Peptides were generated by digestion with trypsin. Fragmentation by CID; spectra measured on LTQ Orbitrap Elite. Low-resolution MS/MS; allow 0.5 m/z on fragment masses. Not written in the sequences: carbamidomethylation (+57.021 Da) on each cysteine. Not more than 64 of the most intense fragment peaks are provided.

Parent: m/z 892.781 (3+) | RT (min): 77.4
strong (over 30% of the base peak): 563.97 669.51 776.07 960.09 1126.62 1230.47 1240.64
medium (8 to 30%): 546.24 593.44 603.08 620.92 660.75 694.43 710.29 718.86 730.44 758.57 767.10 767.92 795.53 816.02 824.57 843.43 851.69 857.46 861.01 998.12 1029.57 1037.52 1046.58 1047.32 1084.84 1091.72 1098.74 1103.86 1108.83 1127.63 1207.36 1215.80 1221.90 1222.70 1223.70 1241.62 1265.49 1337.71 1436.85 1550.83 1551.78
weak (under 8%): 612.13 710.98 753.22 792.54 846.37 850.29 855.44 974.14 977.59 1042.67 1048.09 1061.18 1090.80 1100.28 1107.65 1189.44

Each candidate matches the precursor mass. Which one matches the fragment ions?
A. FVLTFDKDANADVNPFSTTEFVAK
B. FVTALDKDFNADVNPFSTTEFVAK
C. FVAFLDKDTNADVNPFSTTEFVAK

A, sequence FVLTFDKDANADVNPFSTTEFVAK. b and y ions that find a matching peak: 26 for A, 22 for B and 22 for C.

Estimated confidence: 99%
Peak annotations:
mz,ion
593.44,y5
694.43,y6
795.53,y7
1029.57,y9
1126.62,y10
563.97,y10++
1240.64,y11
620.92,y11++
977.59,y18++
1108.83,y20++
1215.80,y22++
1037.52,b9
1337.71,b12
669.51,b12++
1436.85,b13
1550.83,b14
776.07,b14++
824.57,b15++
1042.67,b19++
1230.47,b22++
718.86,b13++ or y13-H2O++
767.10,b14-H2O++ or y21-H2O+++
1265.49,y23++ or b23++
1127.63,y10 isotope
1241.62,y11 isotope
1551.78,b14 isotope